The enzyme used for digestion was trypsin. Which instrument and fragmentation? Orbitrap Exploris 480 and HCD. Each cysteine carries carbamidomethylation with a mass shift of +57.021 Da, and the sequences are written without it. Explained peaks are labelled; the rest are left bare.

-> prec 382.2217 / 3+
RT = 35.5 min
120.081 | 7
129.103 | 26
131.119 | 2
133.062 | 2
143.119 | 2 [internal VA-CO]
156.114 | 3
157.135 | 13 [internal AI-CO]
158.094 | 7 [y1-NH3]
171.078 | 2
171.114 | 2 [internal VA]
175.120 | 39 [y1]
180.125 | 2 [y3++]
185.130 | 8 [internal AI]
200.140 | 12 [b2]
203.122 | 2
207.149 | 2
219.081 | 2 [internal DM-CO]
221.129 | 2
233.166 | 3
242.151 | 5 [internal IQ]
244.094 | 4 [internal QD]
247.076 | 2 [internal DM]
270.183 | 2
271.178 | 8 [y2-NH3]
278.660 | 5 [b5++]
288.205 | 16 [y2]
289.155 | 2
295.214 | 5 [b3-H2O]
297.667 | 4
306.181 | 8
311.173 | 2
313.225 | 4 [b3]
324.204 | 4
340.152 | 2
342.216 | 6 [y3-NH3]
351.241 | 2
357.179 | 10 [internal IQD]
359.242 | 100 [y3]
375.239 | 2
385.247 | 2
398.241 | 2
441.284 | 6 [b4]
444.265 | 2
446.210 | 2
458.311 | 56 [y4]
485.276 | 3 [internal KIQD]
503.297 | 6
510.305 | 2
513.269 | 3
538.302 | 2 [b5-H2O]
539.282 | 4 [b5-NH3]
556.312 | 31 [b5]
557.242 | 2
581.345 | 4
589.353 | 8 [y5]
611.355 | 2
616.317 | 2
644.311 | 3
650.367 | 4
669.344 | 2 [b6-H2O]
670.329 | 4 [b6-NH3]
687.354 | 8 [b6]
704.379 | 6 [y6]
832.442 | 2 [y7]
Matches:
  AKIQDMVAIR (99%)
Modified residues: none | Calculated mass: 1143.6434 Da | Cleavages seen: 8 of 9 | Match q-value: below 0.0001 | Neutral mass: 1143.643 Da | Residues whose order the peaks leave open: A1-K2